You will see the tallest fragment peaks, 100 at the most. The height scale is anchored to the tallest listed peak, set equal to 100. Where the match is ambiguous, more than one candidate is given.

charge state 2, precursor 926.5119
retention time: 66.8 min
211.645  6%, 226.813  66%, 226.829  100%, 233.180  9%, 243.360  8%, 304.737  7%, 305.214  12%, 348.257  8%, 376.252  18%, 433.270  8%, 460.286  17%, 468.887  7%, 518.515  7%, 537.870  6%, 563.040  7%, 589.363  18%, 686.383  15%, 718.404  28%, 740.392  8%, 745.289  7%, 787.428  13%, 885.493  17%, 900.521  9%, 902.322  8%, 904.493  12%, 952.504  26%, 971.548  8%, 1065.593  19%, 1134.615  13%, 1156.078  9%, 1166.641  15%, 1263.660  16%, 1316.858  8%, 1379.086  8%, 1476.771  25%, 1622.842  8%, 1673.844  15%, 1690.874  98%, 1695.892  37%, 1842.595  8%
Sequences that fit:
#1 [TMTpro]-AGGVEYAITPEIATR	confident
Explained intensity: 36%
Bond coverage: 9 of 14
Specificity: one end was not made by the enzyme
What each peak is: y4 (460.286), y6 (686.383), y7 (787.428), y8 (900.521), y9 (971.548), y10 (1134.615), y11 (1263.660), y14 (1476.771), b1 (376.252), b2 (433.270), b4 (589.363), b5 (718.404), b7 (952.504), b8 (1065.593), b9 (1166.641), a1 (348.257), whole tag (305.214)

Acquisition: The proteins had been digested by trypsin. Instrument of acquisition: Orbitrap Fusion Lumos.